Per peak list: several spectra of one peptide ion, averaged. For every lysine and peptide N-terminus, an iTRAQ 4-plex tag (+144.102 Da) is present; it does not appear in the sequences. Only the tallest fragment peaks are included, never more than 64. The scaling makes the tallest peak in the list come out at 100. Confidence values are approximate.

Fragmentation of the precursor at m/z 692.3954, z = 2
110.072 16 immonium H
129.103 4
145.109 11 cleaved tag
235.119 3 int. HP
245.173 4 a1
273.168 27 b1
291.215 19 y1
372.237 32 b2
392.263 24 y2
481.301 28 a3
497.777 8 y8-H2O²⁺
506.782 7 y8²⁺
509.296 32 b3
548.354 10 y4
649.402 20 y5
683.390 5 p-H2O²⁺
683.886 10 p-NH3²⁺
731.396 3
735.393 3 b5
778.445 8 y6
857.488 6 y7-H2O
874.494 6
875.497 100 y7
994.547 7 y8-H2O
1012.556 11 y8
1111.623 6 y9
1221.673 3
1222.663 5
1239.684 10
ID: QVHPETGVTK (high)
PTMs: only the fixed ones; Chemical formula: C55[13C]6H102N16[15N]2O18; Calculated mass: 1382.7761 Da; Matched intensity: 93%; Bond coverage: 8 of 9; Residues whose order the peaks leave open: G7-V8

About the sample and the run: Organism: Plasmodium falciparum. Frag. method: HCD.